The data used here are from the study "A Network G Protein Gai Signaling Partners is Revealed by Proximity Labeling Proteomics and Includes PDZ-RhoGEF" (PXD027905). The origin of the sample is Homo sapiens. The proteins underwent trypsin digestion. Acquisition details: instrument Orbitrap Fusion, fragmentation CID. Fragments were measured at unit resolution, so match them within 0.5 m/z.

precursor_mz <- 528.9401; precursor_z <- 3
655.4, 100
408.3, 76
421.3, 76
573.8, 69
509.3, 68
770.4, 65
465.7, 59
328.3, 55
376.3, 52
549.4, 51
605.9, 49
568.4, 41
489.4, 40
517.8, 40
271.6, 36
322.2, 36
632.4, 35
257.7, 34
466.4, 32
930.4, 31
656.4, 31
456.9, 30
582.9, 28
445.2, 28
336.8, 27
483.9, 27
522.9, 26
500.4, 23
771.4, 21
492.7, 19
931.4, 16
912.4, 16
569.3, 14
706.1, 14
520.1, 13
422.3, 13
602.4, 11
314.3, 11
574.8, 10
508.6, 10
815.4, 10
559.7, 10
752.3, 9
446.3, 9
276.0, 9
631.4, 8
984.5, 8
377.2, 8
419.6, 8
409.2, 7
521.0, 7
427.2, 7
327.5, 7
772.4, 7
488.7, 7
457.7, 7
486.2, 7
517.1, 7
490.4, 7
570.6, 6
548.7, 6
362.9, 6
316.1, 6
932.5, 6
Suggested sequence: [TMT6plex]-NTPLC[Carbamidomethyl]DSFVFR
P(correct): 0.99
Elemental formula: C68[13C]4H110N17[15N]O20S | Calculated monoisotopic mass: 1583.7969 Da | Bond coverage: 8 of 10 | Taxon: Homo sapiens | Measured neutral mass: 1583.798 Da | Stretches of unproven order: N1-T2, P3-L4
Explained peaks:
655.4	y5 or b4
408.3	b5²⁺
421.3	y3
573.8	b8-H2O²⁺
509.3	b7²⁺
770.4	y6
465.7	y7²⁺ or b6²⁺
328.3	y5²⁺
568.4	y4
322.2	y2
632.4	b9²⁺
930.4	y7
456.9	b6-H2O²⁺ or y7-H2O²⁺
582.9	b8²⁺
445.2	b2
500.4	b7-H2O²⁺
771.4	y6 iso1
931.4	y7 iso1
912.4	b6-H2O or y7-H2O
569.3	y4 iso1
706.1	b10²⁺
422.3	y3 iso1
815.4	b5
446.3	b2 iso1
427.2	b2-H2O